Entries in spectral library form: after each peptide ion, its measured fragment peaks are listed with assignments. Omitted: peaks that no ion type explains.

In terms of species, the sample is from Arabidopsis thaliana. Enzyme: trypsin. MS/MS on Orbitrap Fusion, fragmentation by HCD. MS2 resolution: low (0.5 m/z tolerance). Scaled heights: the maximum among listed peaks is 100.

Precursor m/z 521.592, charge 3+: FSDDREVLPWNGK
(204.14;15.3) "y2"
(207.08;15.5) "a2"
(234.99;8.6) "b2"
(301.28;36.3) "y5++"
(318.25;28.2) "y3"
(375.74;19.0) "b6++"
(486.27;5.0) "y4-H2O"
(504.27;14.3) "y4"
(515.89;8.5) "prec-H2O+++"
(550.26;12.6) "y9++"
(583.32;5.0) "y5-H2O"
(601.30;100.0) "y5"
(607.42;32.8) "y10++"
(664.76;12.4) "y11++"
(697.32;4.4) "y6-NH3"
(708.30;59.5) "y12++"
(750.42;24.8) "b6"
(849.35;42.3) "b7"
(850.31;19.9) "b7 M+1"
(962.45;15.7) "b8"
(963.41;6.2) "b8 M+1"
(1098.53;11.7) "y9"
Chance of being right: 99%

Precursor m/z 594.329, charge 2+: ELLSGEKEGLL
(215.13;100.0) "a2"
(243.15;56.0) "b2"
(245.20;5.0) "y2"
(302.20;10.2) "y3"
(338.20;10.4) "b3-H2O"
(356.14;4.9) "b3"
(425.20;7.3) "b4-H2O"
(559.31;17.8) "y5"
(688.42;6.3) "y6"
(745.44;32.5) "y7"
(746.39;15.5) "y7 M+1"
(814.41;27.3) "y8-H2O"
(832.43;75.0) "y8"
(833.49;36.9) "y8 M+1"
(925.46;12.6) "b9-H2O"
(943.44;10.1) "b9"
(944.45;7.0) "b9 M+1"
(945.48;39.9) "y9"
(946.55;28.1) "y9 M+1"
(1056.57;6.3) "b10"
Chance of being right: 90%
Other candidates: EILSGEKEGLL, probability 10%